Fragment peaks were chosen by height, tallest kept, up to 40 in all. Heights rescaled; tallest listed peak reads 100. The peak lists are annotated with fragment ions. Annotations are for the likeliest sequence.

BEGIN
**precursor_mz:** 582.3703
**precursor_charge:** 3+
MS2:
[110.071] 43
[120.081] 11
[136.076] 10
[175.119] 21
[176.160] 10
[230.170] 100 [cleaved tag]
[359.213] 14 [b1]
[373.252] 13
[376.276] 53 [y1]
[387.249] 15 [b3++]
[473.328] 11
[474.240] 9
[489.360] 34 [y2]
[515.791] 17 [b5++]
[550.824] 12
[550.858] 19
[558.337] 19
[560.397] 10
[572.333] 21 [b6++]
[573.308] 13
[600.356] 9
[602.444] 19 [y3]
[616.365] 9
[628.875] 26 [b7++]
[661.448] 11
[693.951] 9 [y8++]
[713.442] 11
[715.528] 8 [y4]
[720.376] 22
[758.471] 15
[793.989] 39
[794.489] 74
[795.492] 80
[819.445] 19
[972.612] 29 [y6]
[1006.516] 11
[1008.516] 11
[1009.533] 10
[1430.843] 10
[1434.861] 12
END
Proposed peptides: {"[TMT6plex]-EGK[TMT6plex]PC[Carbamidomethyl]IIIK[TMT6plex]": 0.99}
Molecular formula: C71[13C]12H144N15[15N]3O19S | Share of listed intensity explained: 39% | Bond coverage: 6 of 8 | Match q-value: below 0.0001 | From protein: Sodium/potassium-transporting ATPase subunit beta-1 (Atp1b1, P07340) | Precursor neutral mass: 1744.089 Da | Order not shown by the fragments: G2-K3, P4-C5

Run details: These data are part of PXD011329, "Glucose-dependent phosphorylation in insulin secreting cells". Sample species: Rattus norvegicus. Experimental condition: strain: INS-1E; material: cell lysate; medium: Krebs-Ringer bicarbonate HEPES buffer; multiplexed conditions: high glucose 16.7 mM and low glucose 2.5 mM at 5, 30 and 60 min. The protein sample was treated with trypsin for digestion. The instrument used was LTQ Orbitrap Elite.